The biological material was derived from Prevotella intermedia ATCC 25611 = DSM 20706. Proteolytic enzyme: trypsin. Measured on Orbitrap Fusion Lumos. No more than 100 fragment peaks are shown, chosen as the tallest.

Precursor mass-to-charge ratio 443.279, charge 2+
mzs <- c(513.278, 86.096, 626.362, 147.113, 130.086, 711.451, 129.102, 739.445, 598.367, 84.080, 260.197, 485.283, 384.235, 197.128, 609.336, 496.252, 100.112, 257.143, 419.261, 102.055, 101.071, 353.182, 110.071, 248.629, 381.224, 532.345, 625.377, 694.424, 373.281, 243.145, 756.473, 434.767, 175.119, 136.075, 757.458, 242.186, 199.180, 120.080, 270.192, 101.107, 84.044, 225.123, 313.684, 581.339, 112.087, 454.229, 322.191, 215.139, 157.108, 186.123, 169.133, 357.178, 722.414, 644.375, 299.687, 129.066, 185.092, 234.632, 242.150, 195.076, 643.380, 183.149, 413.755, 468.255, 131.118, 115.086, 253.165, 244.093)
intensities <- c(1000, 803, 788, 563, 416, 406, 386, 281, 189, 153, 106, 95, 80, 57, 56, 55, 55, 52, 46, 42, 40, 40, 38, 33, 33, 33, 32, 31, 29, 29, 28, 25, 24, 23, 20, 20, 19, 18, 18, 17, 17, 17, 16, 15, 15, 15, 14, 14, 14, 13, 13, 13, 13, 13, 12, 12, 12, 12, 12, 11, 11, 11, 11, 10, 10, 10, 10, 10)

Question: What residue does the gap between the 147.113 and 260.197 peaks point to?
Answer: The match is leucine or isoleucine (L/I): gap 113.084, residue mass 113.084.

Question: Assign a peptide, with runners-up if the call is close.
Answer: RLNELIK
Posterior probability: 95%

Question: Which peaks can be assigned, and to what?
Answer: 84.044 immonium E-H2O; 84.080 immonium K-NH3; 86.096 immonium L/I; 101.107 immonium K; 102.055 immonium E; 112.087 immonium R-NH3; 129.102 y1-H2O+; 130.086 y1-NH3+; 147.113 y1+; 242.186 y2-H2O+; 244.093 int. NE; 248.629 b4-NH3++; 253.165 b2-NH3+; 257.143 b4++; 260.197 y2+; 270.192 b2+; 313.684 b5++; 357.178 int. LNE; 373.281 y3+; 384.235 b3+; 434.767 p-NH3++; 485.283 a4+; 496.252 b4-NH3+; 513.278 b4+; 598.367 a5+; 609.336 b5-NH3+; 626.362 b5+; 711.451 a6+; 722.414 b6-NH3+; 739.445 b6+

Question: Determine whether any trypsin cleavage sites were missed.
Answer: 1 left uncut: after R1.

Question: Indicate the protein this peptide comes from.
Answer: tRNA-2-methylthio-N(6)-dimethylallyladenosine synthase (miaB, A0A2D3LI31), residues 384 to 390.